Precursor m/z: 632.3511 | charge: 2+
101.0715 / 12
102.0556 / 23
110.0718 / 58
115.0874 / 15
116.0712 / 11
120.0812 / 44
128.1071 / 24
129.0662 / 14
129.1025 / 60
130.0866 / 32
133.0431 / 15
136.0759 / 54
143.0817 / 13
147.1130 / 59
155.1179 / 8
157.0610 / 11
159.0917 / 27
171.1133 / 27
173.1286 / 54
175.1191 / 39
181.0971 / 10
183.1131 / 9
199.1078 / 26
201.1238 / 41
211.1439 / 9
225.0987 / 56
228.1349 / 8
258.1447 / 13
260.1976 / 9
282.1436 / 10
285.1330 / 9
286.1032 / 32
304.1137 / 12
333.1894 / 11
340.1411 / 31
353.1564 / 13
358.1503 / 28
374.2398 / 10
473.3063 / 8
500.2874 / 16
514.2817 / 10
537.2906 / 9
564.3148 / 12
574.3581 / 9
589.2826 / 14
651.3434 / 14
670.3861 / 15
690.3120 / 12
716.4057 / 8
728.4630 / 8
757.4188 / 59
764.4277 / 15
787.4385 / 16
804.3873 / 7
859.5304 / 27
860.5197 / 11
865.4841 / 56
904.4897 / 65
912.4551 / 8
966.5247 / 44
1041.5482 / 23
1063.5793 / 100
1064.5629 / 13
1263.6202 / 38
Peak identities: 147.11 y(1) +K, 260.20 y(2) +L, 651.34 y(5) +NNY, 764.43 y(6) +L, 865.48 y(7) +T, 966.52 y(8) +T, 1063.58 y(9) +P, 201.12 b(2) +VT, 129.10 y(1)-H2O, 130.09 y(1)-NH3, 183.11 b(2)-H2O, 173.13 a(2), 136.08 imm(Y)
Best hit: VTPTTLNNYLK (99%)
Theoretical neutral mass: 1262.6871 Da
Intensity explained: 35%
Bond coverage: 7 of 10
Protein: DNA topoisomerase I (Tb04.2L9.490, Q581U8)
Residues: 414-424
Protein's organism: Trypanosoma brucei

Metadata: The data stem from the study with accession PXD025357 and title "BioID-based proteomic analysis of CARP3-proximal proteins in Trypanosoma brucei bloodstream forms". The specimen is from Trypanosoma brucei. The sample: material: cells; time: bloodstream form. Digestion protease: trypsin. The measurements were made on Q Exactive. Fragment peaks have been charge-reduced to 1+ wherever their charge could be determined.